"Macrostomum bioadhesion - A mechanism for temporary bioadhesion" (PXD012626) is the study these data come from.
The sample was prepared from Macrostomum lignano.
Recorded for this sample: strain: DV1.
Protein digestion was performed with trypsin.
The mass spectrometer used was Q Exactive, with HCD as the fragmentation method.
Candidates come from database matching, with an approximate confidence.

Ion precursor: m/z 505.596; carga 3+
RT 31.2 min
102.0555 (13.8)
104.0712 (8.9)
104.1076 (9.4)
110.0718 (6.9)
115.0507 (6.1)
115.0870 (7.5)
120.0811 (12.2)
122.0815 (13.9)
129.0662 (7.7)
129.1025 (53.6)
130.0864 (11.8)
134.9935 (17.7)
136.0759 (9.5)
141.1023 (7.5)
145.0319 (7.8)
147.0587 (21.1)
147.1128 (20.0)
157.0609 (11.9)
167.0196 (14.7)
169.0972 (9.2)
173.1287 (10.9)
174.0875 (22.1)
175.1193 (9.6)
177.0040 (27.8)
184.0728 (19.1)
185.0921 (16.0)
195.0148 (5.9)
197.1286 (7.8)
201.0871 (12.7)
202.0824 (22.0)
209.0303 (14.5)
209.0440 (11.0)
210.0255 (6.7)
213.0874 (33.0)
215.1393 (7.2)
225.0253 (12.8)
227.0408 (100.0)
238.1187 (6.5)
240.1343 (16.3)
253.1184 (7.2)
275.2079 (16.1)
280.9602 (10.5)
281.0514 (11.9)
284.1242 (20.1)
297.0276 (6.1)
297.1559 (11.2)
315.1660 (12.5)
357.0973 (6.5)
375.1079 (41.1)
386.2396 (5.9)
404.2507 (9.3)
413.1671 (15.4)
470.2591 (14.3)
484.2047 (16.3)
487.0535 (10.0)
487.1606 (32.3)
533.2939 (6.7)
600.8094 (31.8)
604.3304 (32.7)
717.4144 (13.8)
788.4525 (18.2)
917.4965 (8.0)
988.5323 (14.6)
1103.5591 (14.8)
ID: NSLPDAEAIAEEKK (prob. 0.99)
PTMs: none
Elemental formula: C64H107N17O25
Calculated monoisotopic mass: 1513.7624 Da
Bonds covered: 12 of 13
Protein: Thymosin beta (BOX15_Mlig018236g1, A0A267EH22)
Species: Macrostomum lignano
Observed mass: 1513.766 Da
Order not fixed by the main ion series: N1-S2
Peak identities:
129.1025 y1-H2O
604.3304 y5
600.8094 y11²⁺
174.0875 a2
202.0824 b2
284.1242 int PDA
147.1128 y1
184.0728 b2-H2O
788.4525 y7
484.2047 int PDAEA
275.2079 y2
413.1671 int PDAE
1103.5591 y10
988.5323 y9
717.4144 y6
102.0555 imm(E)
315.1660 b3
130.0864 y1-NH3
297.1559 b3-H2O
404.2507 y3
917.4965 y8
533.2939 y4
386.2396 y3-H2O